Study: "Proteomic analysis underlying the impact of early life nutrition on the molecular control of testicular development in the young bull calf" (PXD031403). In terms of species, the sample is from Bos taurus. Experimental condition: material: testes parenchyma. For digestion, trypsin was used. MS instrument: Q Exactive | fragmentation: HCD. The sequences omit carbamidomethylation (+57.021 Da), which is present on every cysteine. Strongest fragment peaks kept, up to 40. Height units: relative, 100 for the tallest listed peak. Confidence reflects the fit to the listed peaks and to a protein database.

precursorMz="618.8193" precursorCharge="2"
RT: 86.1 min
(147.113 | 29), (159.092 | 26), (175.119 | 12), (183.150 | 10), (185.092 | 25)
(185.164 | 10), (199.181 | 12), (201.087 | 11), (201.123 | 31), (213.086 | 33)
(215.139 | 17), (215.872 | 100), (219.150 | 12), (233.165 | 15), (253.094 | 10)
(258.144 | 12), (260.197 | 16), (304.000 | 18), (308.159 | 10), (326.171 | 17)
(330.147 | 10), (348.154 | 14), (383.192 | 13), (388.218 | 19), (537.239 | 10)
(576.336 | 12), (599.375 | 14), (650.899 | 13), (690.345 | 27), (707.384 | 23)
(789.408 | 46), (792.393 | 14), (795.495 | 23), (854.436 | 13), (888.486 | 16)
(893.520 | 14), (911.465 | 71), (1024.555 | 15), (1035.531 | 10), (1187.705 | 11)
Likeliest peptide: DPLGFMTSLQK
Certainty: 99%
Formula: C55H89N13O17S; Theoretical neutral mass: 1235.6220 Da; Matched intensity: 34%; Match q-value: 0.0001; Protein: 25/26-hydroxycholesterol 7alpha-hydroxylase (CYP7B1, E1BAX6); Location: 70-80; Taxon: Bos taurus
Fragment matches: 147.113 y1; 185.092 a2; 213.086 b2; 258.144 y2-NH3; 308.159 b3-H2O; 326.171 b3; 383.192 b4; 576.336 y5; 690.345 y6-NH3; 854.436 y7; 911.465 y8; 1024.555 y9